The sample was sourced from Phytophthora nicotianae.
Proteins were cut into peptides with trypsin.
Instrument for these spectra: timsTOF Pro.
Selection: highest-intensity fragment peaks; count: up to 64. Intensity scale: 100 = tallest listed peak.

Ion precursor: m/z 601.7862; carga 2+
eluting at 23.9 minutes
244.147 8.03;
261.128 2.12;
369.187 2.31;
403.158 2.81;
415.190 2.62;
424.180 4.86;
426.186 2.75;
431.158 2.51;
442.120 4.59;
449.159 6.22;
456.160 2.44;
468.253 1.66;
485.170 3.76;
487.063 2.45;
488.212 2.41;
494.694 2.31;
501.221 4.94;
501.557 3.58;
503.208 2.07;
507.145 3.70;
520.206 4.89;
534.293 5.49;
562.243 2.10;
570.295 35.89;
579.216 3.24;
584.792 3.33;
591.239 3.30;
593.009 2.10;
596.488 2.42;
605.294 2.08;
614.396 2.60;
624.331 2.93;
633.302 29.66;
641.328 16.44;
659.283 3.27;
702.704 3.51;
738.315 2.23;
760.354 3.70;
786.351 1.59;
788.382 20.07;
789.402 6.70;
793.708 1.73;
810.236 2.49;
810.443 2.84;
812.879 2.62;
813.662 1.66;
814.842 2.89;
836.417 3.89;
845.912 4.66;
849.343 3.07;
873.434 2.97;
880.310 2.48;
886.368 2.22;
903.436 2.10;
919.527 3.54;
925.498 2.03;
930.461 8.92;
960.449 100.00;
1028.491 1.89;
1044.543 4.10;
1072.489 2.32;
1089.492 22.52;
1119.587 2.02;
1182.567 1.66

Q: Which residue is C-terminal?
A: Residue: lysine (K).

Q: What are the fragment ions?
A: b4 (415.190); b5 (562.243); y4 (570.295); y5 (641.328); y6 (788.382); y7 (903.436); y8 (960.449); y9 (1089.492)

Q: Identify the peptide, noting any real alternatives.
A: LEGDFAPYYK
Confidence in the match: 90%

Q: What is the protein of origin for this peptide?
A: Dynein heavy chain 7, axonemal (L917_08713, W2L8U2), residues 963 to 972 (shared; other genes: 4).

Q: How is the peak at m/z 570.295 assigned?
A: m/z 570.295 is y4: the last 4 residues (PYYK), charge 1+.